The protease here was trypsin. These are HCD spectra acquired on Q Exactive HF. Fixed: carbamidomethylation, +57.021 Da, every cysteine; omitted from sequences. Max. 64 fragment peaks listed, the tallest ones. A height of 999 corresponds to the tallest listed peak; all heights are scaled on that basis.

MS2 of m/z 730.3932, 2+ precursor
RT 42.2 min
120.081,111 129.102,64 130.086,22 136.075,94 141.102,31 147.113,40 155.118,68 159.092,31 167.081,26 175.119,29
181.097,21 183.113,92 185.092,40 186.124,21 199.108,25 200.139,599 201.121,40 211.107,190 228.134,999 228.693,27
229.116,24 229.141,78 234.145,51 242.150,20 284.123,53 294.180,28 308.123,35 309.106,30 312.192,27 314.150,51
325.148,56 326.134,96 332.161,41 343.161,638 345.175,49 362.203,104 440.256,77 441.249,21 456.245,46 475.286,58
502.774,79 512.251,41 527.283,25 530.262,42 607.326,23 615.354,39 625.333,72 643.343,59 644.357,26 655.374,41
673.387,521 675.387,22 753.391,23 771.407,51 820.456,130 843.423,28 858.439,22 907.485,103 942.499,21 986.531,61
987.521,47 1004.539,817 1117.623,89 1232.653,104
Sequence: NLDLPSFPTIQSK [0.99]
Elemental formula: C66H106N16O21
Precursor mass error: +0.0 ppm
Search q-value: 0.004
Order taken from the database: N1-L2, P8-T9
Peak labels: 147.113 -> y1, 234.145 -> y2, 362.203 -> y3, 475.286 -> y4, 673.387 -> y6, 820.456 -> y7, 907.485 -> y8, 1004.539 -> y9, 502.774 -> y9++, 1117.623 -> y10, 1232.653 -> y11, 228.134 -> b2, 343.161 -> b3, 456.245 -> b4, 129.102 -> y1-H2O, 130.086 -> y1-NH3, 345.175 -> y3-NH3, 655.374 -> y6-H2O, 986.531 -> y9-H2O, 987.521 -> y9-NH3, 211.107 -> b2-NH3, 325.148 -> b3-H2O, 326.134 -> b3-NH3, 200.139 -> a2, 167.081 -> int. PS-H2O, 181.097 -> int. PT-H2O, 185.092 -> int. PS, 199.108 -> int. PT, 229.116 -> int. LD, 242.150 -> int. IQ, 294.180 -> int. PTI-H2O, 312.192 -> int. PTI, 314.150 -> int. PSF-H2O, 332.161 -> int. PSF, 527.283 -> int. PTIQS, 530.262 -> int. PSFPT, 643.343 -> int. PSFPTI, 120.081 -> imm(F)